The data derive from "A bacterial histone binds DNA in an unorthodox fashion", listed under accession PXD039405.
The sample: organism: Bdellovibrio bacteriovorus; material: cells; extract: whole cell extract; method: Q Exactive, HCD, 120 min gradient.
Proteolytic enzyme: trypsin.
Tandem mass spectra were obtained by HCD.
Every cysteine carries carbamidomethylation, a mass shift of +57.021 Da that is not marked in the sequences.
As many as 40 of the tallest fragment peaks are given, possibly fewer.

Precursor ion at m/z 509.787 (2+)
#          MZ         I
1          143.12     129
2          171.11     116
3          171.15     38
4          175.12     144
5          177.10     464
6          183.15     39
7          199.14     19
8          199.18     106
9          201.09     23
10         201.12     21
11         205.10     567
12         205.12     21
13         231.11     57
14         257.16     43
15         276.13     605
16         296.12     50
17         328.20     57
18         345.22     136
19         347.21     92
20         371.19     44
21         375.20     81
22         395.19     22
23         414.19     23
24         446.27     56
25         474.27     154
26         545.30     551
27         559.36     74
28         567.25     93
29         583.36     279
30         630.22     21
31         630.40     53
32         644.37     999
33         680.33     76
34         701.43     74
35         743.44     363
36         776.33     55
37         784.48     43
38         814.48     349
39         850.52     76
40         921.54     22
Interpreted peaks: y1 +R 175.12; y3 +AV 345.22; y6 +VAE 644.37; y7 +V 743.44; y8 +A 814.48; b2 +GF 205.10; b3 +A 276.13; b4 +V 375.20; b5 +V 474.27; b6 +A 545.30; y2-NH3 257.16; y3-NH3 328.20; a2 177.10; a4 347.21; a5 446.27; int AV-CO 143.12; int AV 171.11; int VV-CO 171.15; int VV 199.14; int AE 201.09; int VAEA 371.19
Assignment: GFAVVAEAVR [firm, 99%]
Mods: none; Molecular formula: C46H75N13O13; Bond coverage: 7 of 9; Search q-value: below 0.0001; Measured neutral mass: 1017.559 Da; Stretches of unproven order: G1-F2, A8-V9